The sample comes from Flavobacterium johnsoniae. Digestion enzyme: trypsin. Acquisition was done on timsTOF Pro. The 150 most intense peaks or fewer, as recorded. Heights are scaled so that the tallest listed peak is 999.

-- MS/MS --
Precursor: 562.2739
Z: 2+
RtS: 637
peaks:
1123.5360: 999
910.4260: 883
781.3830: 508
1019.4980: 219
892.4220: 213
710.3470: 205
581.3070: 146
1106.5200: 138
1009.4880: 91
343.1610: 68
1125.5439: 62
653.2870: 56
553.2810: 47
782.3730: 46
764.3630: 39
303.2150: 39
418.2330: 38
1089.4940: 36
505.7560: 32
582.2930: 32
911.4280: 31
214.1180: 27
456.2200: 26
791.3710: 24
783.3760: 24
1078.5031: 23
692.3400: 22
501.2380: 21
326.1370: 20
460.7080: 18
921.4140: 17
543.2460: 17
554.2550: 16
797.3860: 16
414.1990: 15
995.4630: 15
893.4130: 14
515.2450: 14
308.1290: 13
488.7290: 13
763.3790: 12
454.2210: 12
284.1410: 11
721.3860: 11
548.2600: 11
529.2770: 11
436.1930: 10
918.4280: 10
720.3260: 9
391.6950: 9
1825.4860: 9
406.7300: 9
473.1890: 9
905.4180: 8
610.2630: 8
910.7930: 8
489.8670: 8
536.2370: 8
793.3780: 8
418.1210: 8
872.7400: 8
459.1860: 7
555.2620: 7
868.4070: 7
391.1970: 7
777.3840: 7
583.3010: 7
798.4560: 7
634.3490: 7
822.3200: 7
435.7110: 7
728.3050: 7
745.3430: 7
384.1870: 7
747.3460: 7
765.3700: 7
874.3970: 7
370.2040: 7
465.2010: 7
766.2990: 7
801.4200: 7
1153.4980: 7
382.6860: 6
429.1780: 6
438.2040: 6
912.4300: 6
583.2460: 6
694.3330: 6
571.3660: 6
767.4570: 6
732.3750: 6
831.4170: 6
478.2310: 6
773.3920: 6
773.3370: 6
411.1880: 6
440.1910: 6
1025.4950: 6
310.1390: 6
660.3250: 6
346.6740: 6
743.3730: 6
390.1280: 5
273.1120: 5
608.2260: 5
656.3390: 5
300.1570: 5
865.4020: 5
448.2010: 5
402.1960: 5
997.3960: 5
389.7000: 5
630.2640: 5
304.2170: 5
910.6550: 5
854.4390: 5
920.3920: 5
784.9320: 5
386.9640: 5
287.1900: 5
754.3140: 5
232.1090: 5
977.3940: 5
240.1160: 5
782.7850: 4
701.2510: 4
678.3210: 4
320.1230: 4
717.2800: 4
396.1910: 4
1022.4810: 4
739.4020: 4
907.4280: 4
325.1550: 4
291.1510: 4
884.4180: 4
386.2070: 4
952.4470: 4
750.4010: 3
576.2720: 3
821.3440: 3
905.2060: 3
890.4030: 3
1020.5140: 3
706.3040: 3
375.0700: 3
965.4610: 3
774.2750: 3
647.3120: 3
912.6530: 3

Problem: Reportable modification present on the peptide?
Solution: No, nothing to report.

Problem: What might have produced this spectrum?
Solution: NVEAEYDRK, probability 0.99

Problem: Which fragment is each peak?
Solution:
- prec, 1123.54
- y7, 910.43
- y6, 781.38
- y7-H2O, 892.42
- y5, 710.35
- y4, 581.31
- y8, 1009.49
- b3, 343.16
- y6-NH3, 764.36
- y2, 303.22
- y7 iso1, 911.43
- b2, 214.12
- y5-H2O, 692.34
- b3-NH3, 326.14
- b5, 543.25
- b4, 414.20
- y7-NH3, 893.41
- a5, 515.25
- y6-H2O, 763.38
- y6++, 391.20
- y6-NH3 iso1, 765.37
- y6-NH3++, 382.69
- y7 iso2, 912.43
- y5-H2O++, 346.67
- int(VEA), 300.16
- y2 iso1, 304.22
- b4-H2O, 396.19
- b3-H2O, 325.16
- y4++, 291.15
- b7, 821.34
- b6, 706.30

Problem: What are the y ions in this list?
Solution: y2, y4, y5, y6, y7 and y8.

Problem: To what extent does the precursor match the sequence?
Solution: The deviation from the calculated m/z of 562.2726 is +2.4 ppm.

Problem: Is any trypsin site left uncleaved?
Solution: Yes: after R8 (1 in all).

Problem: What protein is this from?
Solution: Lipoprotein (SAMN05444388_102581, A0A1M5JKR2), residues 56 to 64.